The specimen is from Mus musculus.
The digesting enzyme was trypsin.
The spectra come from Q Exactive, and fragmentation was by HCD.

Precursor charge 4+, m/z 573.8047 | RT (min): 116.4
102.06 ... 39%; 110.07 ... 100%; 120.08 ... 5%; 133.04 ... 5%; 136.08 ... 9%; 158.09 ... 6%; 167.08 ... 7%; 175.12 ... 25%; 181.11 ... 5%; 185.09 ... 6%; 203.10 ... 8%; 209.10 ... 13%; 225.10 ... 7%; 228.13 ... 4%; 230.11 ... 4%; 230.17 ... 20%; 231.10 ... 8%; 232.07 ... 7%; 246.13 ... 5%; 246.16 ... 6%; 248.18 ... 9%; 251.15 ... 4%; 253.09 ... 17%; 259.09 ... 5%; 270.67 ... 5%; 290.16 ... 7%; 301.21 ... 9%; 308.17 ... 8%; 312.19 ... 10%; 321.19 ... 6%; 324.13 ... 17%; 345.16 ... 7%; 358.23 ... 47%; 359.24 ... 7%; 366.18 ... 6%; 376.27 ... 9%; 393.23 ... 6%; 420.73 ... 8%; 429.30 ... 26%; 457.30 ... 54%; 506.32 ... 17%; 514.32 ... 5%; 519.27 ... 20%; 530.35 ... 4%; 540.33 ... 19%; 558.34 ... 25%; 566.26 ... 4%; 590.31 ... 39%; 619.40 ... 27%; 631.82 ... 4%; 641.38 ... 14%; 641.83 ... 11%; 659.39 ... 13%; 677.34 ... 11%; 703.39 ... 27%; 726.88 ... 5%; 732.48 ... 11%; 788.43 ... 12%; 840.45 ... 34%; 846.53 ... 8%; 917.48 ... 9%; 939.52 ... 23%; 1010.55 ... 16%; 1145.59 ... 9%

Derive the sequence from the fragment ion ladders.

Since the precursor at m/z 573.8047 has charge 4+, its neutral mass is 2291.190 Da.

In the y series, reading runs from the C-terminus and begins at water plus a proton (19.018):
y1 175.12: +156.10 = R
y2 246.16: +71.04 = A
y3 359.24: +113.08 = L/I
y4 519.27: +160.03 = C(+57.02)
y5 590.31: +71.04 = A
y6 703.39: +113.08 = L/I
y7 840.45: +137.06 = H
y8 939.52: +99.07 = V
y9 1010.55: +71.03 = A
The gap from the last y ion to the whole peptide (MH+) is 1281.65, which corresponds to unidentified residues

The b ladder begins at 1.007 (a proton) and is read from the N-terminus:
b1 301.21: +300.20 = A with the terminal +229.16
b2 358.23: +57.02 = G
b3 457.30: +99.07 = V
b4 558.34: +101.04 = T
b5 659.39: +101.05 = T
b6 788.43: +129.04 = E
b7 917.48: +129.05 = E
b9 1145.59: +228.11 = a gap (could be D + L/I, or E + V, or M + P, in either order)

b 1145.59 plus y 1010.55 differs from the neutral mass plus two protons by 137.06 = H

From these steps alone: (+229.16)-AGVTTEE(228.11 Da)HAVHLAC(+57.02)LAR. I and L are not distinguished.

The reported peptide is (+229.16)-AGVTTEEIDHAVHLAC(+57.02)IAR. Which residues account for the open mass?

ID accounts for the 228.11 gap (calc. 228.111).
Total: 2291.190 Da calculated, 2291.190 Da from the precursor.

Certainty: confident, 99%
Fragment ions: {"y1": 175.12, "y2": 246.16, "y3": 359.24, "y4": 519.27, "y5": 590.31, "y6": 703.39, "y7": 840.45, "y7++": 420.73, "y8": 939.52, "y9": 1010.55, "y11++": 631.82, "b1": 301.21, "b2": 358.23, "b3": 457.30, "b4": 558.34, "b5": 659.39, "b6": 788.43, "b7": 917.48, "b9": 1145.59, "b10++": 641.83, "b11++": 677.34, "b12++": 726.88, "y1-NH3": 158.09, "b4-H2O": 540.33, "b5-H2O": 641.38, "a3": 429.30, "a4": 530.35, "internal HA-CO": 181.11, "internal TT-H2O": 185.09, "internal TT": 203.10, "internal HA": 209.10, "internal DH-CO": 225.10, "internal TE": 231.10, "internal AC(+57.02)": 232.07, "internal HL": 251.15, "internal DH": 253.09, "internal EE": 259.09, "internal HAV": 308.17, "internal DHA": 324.13, "internal LAC(+57.02)": 345.16, "internal IDH": 366.18, "immonium E": 102.06, "immonium H": 110.07, "immonium C(cam)": 133.04, "whole tag": 230.17}